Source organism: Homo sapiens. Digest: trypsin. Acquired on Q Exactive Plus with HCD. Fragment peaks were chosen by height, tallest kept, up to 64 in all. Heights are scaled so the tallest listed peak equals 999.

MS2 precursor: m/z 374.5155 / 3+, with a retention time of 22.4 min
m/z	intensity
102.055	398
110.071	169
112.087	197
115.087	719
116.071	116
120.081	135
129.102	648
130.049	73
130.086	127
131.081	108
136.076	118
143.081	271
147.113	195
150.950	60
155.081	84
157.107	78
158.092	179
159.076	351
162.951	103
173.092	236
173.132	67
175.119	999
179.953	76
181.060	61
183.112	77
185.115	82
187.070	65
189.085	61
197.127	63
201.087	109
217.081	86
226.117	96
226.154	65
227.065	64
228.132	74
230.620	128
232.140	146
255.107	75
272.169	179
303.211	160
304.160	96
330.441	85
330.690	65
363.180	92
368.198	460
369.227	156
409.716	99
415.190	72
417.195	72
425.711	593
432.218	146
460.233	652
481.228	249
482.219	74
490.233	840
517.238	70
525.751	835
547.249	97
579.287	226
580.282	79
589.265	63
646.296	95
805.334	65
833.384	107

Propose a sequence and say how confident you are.
AAEDRFQER - 99%

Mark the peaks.
175.12: y1+; 304.16: y2+; 432.22: y3+; 579.29: y4+; 368.20: y5++; 425.71: y6++; 490.23: y7++; 525.75: y8++; 143.08: b2+; 157.11: y1-H2O+; 158.09: y1-NH3+; 415.19: y3-NH3+; 833.38: y6-NH3+; 417.20: y6-NH3++; 481.23: y7-H2O++; 517.24: y8-NH3++; 115.09: a2+; 173.09: AE-CO internal; 201.09: AE internal; 102.06: imm. E; 112.09: imm. R-NH3; 120.08: imm. F

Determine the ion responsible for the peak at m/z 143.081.
m/z 143.081, ion b2+, the first 2 residues (AA), charge 1+.

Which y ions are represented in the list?
y1, y2, y3, y4, y5, y6, y7 and y8.